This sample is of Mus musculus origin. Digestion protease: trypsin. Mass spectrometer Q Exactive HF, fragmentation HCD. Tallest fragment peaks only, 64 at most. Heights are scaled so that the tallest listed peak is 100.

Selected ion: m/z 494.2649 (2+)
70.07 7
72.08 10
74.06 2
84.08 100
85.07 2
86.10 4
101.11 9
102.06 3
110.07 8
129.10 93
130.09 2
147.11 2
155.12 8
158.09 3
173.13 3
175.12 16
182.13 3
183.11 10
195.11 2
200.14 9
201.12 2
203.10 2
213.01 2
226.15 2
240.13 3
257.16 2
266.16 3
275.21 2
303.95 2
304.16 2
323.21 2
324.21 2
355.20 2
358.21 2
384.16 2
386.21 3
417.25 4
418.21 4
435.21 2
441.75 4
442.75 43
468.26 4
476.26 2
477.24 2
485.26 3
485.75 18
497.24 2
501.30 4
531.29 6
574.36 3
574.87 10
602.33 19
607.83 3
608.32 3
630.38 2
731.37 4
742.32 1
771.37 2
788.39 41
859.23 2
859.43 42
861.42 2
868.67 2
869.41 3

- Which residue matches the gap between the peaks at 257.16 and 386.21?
  It works out to 129.05, which fits glutamate (E) (residue mass 129.04).

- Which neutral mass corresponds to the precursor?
  986.515 Da, from (m/z − 1.00728) × 2.

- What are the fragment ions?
  175.12 y1; 304.16 y2; 418.21 y3; 531.29 y4; 602.33 y5; 731.37 y6; 788.39 y7; 859.43 y8; 200.14 b2; 257.16 b3; 386.21 b4; 158.09 y1-NH3; 771.37 y7-NH3; 182.13 b2-H2O; 183.11 b2-NH3; 240.13 b3-NH3; 101.11 a1; 358.21 a4; 485.26 prec-H2O++; 485.75 prec-NH3++; 84.08 imm K-NH3; 86.10 imm L/I; 102.06 imm E

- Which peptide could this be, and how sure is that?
  KAGEALNER
Match probability: 99%
Also possible: none in contention

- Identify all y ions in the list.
  y1, y2, y3, y4, y5, y6, y7 and y8.

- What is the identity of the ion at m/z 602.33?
  That peak, m/z 602.33, is y5: the last 5 residues (ALNER), charge 1+.